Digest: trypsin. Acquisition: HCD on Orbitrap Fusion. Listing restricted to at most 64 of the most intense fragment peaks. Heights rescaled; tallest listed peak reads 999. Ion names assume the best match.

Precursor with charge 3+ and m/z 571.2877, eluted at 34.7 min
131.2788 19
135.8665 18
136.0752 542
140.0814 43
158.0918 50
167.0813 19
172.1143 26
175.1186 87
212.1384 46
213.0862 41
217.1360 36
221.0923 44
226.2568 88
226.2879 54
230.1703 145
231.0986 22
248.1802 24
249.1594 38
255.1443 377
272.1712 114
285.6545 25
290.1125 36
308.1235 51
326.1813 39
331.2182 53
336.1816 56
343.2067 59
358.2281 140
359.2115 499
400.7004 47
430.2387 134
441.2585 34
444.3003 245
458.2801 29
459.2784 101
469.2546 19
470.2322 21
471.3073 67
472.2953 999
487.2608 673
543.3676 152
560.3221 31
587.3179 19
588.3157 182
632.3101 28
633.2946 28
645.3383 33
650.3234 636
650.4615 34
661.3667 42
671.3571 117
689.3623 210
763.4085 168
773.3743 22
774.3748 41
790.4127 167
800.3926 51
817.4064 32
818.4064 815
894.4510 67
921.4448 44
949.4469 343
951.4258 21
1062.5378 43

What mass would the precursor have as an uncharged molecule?
The value is 1710.841 Da, the product of (m/z − 1.00728) and 3.

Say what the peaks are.
136.0752 = Y immonium, 158.0918 = y1-NH3, 175.1186 = y1, 213.0862 = internal-TE-H2O, 221.0923 = internal-YG, 230.1703 = whole tag, 231.0986 = internal-TE, 255.1443 = y2-NH3, 272.1712 = y2, 290.1125 = internal-YGS-H2O, 308.1235 = internal-YGS, 326.1813 = y3-NH3, 343.2067 = y3, 358.2281 = b1, 430.2387 = y4, 459.2784 = b2, 469.2546 = y5-H2O, 470.2322 = y5-NH3, 487.2608 = y5, 560.3221 = a3, 588.3157 = b3, 632.3101 = y6-H2O, 633.2946 = y6-NH3, 650.3234 = y6, 661.3667 = a4, 671.3571 = b4-H2O, 689.3623 = b4, 763.4085 = y7, 790.4127 = a5, 800.3926 = b5-H2O, 818.4064 = b5, 894.4510 = y8, 949.4469 = b6, 1062.5378 = b7

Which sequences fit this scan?
[+229.1629]-QTETEMLYGSAPR
How sure: 99%

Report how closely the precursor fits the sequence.
Theory gives m/z 571.2889; the error is then -2.2 ppm.

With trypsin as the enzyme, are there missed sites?
None were missed.

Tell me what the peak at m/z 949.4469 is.
The signal at m/z 949.4469 corresponds to b6, namely the first 6 residues (QTETEM), charge 1+.

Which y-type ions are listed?
y1, y2, y3, y4, y5, y6, y7 and y8.